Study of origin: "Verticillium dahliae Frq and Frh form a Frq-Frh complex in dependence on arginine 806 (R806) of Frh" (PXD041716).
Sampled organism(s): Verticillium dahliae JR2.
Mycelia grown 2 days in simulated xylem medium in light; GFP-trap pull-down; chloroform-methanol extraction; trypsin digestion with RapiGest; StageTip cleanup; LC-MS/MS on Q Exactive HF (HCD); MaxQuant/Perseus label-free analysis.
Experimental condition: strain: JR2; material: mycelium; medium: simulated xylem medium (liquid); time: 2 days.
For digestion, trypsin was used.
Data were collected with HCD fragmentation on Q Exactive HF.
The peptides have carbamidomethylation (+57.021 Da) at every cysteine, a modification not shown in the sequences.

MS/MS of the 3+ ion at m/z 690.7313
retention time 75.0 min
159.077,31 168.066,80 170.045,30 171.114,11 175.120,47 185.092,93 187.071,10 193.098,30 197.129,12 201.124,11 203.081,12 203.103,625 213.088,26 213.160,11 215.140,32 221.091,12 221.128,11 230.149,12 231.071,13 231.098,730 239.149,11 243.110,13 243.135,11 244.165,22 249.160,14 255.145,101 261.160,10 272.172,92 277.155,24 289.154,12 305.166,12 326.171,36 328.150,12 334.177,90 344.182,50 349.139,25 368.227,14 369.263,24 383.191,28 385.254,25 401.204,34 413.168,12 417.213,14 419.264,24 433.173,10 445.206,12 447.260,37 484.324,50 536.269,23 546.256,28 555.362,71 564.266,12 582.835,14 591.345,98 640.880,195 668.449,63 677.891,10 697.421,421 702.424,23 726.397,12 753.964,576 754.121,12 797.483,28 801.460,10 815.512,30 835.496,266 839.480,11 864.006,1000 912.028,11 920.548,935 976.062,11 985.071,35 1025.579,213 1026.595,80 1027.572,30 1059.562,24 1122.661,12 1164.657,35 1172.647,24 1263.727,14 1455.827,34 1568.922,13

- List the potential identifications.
  - TELGYLLVRPMEIAVIPR, probability 0.99

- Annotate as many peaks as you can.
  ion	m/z
LG internal	171.114
y1	175.120
GY-CO internal	193.098
a2	203.103
b2-H2O	213.088
LV internal	213.160
EL-CO internal	215.140
GY internal	221.091
b2	231.098
EL internal	243.135
YL-CO internal	249.160
y2-NH3	255.145
y2	272.172
YL internal	277.155
b3-H2O	326.171
LGY internal	334.177
b3	344.182
y3-NH3	368.227
LVR internal	369.263
b4-H2O	383.191
y3	385.254
b4	401.204
LGYL internal	447.260
y4	484.324
a5	536.269
b5-H2O	546.256
y5	555.362
b5	564.266
y10-NH3++	582.835
y10++	591.345
y11++	640.880
y6	668.449
y12++	697.421
y13++	753.964
y7	797.483
y14++	835.496
y15++	864.006
y16-NH3++	912.028
y16++	920.548
y17-H2O++	976.062
y17++	985.071
y9	1025.579
y10-NH3	1164.657
y11-NH3	1263.727

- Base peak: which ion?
  Identity of m/z 864.006: y15++ - the last 15 residues (GYLLVRPMEIAVIPR), charge 2+.